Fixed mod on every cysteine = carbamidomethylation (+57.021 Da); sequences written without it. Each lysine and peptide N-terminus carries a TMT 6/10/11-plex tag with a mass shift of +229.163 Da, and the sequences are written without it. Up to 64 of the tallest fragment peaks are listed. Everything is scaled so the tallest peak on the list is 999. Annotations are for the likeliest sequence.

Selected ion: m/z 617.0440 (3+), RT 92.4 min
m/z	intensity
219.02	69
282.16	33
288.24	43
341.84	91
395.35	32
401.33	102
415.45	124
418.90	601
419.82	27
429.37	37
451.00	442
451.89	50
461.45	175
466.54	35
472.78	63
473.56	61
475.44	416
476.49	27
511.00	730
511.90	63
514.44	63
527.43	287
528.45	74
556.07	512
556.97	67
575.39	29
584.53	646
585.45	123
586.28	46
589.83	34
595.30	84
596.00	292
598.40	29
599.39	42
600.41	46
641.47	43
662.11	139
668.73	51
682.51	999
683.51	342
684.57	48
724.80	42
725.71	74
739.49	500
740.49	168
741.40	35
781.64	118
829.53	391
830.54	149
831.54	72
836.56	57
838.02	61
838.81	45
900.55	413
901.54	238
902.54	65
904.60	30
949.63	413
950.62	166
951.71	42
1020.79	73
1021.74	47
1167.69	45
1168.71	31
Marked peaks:
- 288.24: y2
- 341.84: y6++
- 401.33: y3
- 415.45: y7++
- 418.90: b6++
- 451.00: y8++
- 475.44: b7++
- 511.00: b8++
- 514.44: y4
- 527.43: b3
- 528.45: b3 M+1
- 556.07: y10++
- 575.39: b9-H2O++
- 584.53: b9++
- 585.45: y5
- 586.28: y5 M+1
- 662.11: y12++
- 682.51: y6
- 683.51: y6 M+1
- 739.49: b5
- 740.49: b5 M+1
- 781.64: b13++
- 829.53: y7
- 830.54: y7 M+1
- 836.56: b6
- 838.02: b14++
- 900.55: y8
- 901.54: y8 M+1
- 949.63: b7
- 950.62: b7 M+1
- 1020.79: b8
- 1021.74: b8 M+1
- 1167.69: b9
- 1168.71: b9 M+1
Best candidate: LAIPDPIAM[Oxidation]PALLLR
Confidence: confident, 99%
Modifications: oxidation on M9; Monoisotopic mass: 1848.1110 Da; Intensity explained: 83%; Bonds covered: 11 of 14

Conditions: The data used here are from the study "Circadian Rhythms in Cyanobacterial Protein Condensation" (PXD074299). The sample originates from Synechococcus elongatus PCC 7942 = FACHB-805. Experimental condition: strain: PCC 7942; time: dusk; extract: insoluble pellet fraction. Enzyme used for proteolysis: trypsin. Instrument and fragmentation method: Orbitrap Fusion Lumos, CID. Fragment masses are of low resolution, good to about 0.5 m/z.